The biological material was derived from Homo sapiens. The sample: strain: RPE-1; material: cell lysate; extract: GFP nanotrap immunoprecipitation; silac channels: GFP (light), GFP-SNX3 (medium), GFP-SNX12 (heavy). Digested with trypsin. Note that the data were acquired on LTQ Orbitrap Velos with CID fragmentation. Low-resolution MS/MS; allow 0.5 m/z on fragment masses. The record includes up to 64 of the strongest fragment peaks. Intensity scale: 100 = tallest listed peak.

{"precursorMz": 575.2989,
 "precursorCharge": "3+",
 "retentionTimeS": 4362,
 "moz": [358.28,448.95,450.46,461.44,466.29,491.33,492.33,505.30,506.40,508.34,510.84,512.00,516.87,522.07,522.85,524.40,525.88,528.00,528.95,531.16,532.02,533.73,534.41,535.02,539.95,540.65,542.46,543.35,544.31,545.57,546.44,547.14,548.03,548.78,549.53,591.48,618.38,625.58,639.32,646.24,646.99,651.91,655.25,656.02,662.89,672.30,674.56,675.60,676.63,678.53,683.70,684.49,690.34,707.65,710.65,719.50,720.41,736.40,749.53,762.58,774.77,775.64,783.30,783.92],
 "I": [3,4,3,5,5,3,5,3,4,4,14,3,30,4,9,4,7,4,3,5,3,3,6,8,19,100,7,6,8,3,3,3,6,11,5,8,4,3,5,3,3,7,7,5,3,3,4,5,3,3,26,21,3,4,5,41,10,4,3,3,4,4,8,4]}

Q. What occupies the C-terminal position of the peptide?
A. Arginine, written R.

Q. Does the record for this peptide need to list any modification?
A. Yes. To be listed: oxidation on M10 and a heavy SILAC label on R17.

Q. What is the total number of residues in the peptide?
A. The peptide is 17 residues long.

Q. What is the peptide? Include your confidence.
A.
1. ASQAGQTALM[Oxidation]LAVSHGR[Label:13C(6)15N(4)] [confident, 99%]

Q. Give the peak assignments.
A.
  466.29 y4
  540.65 y10²⁺
  591.48 y11²⁺
  683.70 y13²⁺
  719.50 y14²⁺
  783.30 y15²⁺
  522.85 y15³⁺

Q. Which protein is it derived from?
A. KN motif and ankyrin repeat domain-containing protein 1 (KANK1, Q14678), residues 1230 to 1246 (shared; other genes: 1).

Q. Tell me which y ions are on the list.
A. y4, y10, y11, y13, y14 and y15.

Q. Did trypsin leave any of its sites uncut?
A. Zero.